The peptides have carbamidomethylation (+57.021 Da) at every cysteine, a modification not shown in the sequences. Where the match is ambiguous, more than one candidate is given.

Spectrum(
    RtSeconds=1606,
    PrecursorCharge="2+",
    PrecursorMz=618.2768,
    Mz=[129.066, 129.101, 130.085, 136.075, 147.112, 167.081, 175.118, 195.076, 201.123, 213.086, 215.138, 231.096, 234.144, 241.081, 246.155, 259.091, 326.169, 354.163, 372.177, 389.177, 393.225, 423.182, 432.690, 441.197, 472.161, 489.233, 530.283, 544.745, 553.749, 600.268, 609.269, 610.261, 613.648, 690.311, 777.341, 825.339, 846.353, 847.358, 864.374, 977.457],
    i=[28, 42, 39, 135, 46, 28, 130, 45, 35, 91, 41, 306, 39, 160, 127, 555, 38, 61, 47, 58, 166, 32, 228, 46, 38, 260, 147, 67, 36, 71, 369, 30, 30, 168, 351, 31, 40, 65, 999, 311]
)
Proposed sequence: EEISSCHFAR
Confidence in the match: secure, 99%
Mods: only the fixed ones; Molecular formula: C51H78N16O18S; Calculated monoisotopic mass: 1234.5401 Da; Share of listed intensity explained: 84%; Precursor neutral mass: 1234.539 Da
Interpreted peaks:
y1 175.118
internal IS 201.123
a2 231.096
b2-H2O 241.081
y2 246.155
b2 259.091
b3-H2O 354.163
b3 372.177
y6++ 389.177
y3 393.225
y7++ 432.690
b4-H2O 441.197
internal SSCH 472.161
y8++ 489.233
y4 530.283
y9-H2O++ 544.745
y9++ 553.749
parent-H2O++ 609.269
y5 690.311
y6 777.341
y7 864.374
y8 977.457

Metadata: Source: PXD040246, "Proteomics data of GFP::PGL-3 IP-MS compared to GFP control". Sampled organism(s): Caenorhabditis elegans. Sample details: material: embryos; treatment: heat stress (26 °C); extract: GFP-Trap immunoprecipitation. The proteins were cleaved with trypsin. Spectra were acquired by HCD fragmentation; the instrument was Orbitrap Exploris 480.